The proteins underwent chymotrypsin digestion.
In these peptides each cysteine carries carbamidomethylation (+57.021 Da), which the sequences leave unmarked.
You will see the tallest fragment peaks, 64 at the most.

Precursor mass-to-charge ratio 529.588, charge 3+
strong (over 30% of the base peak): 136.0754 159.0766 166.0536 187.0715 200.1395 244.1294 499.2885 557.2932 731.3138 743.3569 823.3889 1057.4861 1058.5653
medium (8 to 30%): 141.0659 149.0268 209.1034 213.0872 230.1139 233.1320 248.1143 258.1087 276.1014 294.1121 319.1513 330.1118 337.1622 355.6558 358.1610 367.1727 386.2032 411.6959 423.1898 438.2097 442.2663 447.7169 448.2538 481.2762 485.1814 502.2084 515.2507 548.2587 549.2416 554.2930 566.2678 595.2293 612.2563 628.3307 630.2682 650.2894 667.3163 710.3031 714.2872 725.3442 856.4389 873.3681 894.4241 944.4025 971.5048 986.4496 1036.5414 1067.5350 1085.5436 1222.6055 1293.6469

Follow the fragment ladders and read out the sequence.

The precursor appears at m/z 529.588 with charge 3+; its neutral mass is 1585.742 Da.

y ladder, starting at 19.018 for water plus a proton, read from the C-terminus:
y1 166.0536: +147.0358 = M(+15.99)
y2 294.1121: +128.0585 = Q
y4 502.2084: +208.0963 = a gap that could be A + H
y5 630.2682: +128.0598 = Q
y6 731.3138: +101.0456 = T
How far from the last y ion to MH+? 855.44 = unidentified residues

Here is the b series, read from the N-terminus and starting from a proton (1.007):
b? 187.0715: +186.0642 = a gap that could be W, or A + D, or E + G
b? 258.1087: +71.0372 = A
b? 386.2032: +128.0945 = K
b? 499.2885: +113.0853 = L/I
b? 628.3307: +129.0422 = E
b? 743.3569: +115.0262 = D
b? 856.4389: +113.0820 = L/I
b? 1085.5436: +229.1047 = a gap that could be Q + T
b? 1222.6055: +137.0619 = H
b? 1293.6469: +71.0414 = A
The whole peptide (MH+ - H2O) lies 275.09 above the last b ion, matching a gap that could be M(+15.99) + Q

Reading, N- to C-terminus: <gap 186.0642>AKLEDLTQHAQM[+15.9949] (unresolved stretches are given as masses). I and L are not distinguished.

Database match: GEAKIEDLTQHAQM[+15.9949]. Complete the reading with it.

Gap 186.0642 -> GE (186.064)
Its calculated mass is 1585.741 Da, and the precursor gives 1585.742.

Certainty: 99%
What each peak is:
m/z 166.0536: y1 +M[+15.9949]
m/z 294.1121: y2 +Q
m/z 502.2084: y4 +HA
m/z 630.2682: y5 +Q
m/z 731.3138: y6 +T
m/z 187.0715: b2 +GE
m/z 258.1087: b3 +A
m/z 386.2032: b4 +K
m/z 499.2885: b5 +I
m/z 628.3307: b6 +E
m/z 743.3569: b7 +D
m/z 856.4389: b8 +L
m/z 1085.5436: b10 +TQ
m/z 1222.6055: b11 +H
m/z 1293.6469: b12 +A
m/z 276.1014: y2-H2O
m/z 438.2097: y4-CH4SO
m/z 485.1814: y4-NH3
m/z 566.2678: y5-CH4SO
m/z 667.3163: y6-CH4SO
m/z 714.2872: y6-NH3
m/z 481.2762: b5-H2O
m/z 725.3442: b7-H2O
m/z 1067.5350: b10-H2O
m/z 159.0766: a2
m/z 230.1139: a3
m/z 200.1395: internal AK
m/z 209.1034: internal HA
m/z 337.1622: internal QHA
m/z 358.1610: internal IED
m/z 367.1727: internal TQH
m/z 442.2663: internal EAKI